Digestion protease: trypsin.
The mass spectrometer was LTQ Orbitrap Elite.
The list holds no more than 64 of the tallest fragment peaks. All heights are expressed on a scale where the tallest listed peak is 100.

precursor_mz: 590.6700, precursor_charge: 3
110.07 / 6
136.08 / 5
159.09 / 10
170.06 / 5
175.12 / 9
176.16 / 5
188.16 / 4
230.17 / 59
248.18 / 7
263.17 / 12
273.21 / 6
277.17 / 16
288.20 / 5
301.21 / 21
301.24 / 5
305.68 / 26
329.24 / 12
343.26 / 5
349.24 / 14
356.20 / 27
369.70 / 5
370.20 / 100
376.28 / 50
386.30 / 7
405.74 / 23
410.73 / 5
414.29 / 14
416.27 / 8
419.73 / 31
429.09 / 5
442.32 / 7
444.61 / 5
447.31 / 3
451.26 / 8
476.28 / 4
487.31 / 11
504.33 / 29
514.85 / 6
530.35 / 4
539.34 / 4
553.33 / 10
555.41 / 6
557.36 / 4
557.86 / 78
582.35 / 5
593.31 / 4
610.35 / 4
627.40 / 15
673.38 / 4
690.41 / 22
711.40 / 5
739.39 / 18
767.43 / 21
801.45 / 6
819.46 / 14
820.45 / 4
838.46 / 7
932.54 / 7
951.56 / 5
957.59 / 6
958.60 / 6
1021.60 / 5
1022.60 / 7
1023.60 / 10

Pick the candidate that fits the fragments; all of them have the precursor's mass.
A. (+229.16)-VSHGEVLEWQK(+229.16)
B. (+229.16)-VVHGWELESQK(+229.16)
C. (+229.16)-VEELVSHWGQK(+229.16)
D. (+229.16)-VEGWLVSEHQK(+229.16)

Select A ((+229.16)-VSHGEVLEWQK(+229.16)). Looking at matched b and y ions, we get 16 for A, 3 for B, 3 for C and 3 for D.

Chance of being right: 99%
Fragment ions:
110.07,imm(H)
159.09,imm(W)
230.17,whole tag
277.17,b3^2
301.24,a1
305.68,b4^2
329.24,b1
370.20,b5^2
376.28,y1
410.73,b6-H2O^2
416.27,b2
419.73,b6^2
476.28,b7^2
487.31,y2-NH3
504.33,y2
553.33,b3
582.35,a4
610.35,b4
673.38,y3-NH3
690.41,y3
711.40,a5
739.39,b5
801.45,y4-H2O
819.46,y4
820.45,b6-H2O
838.46,b6
932.54,y5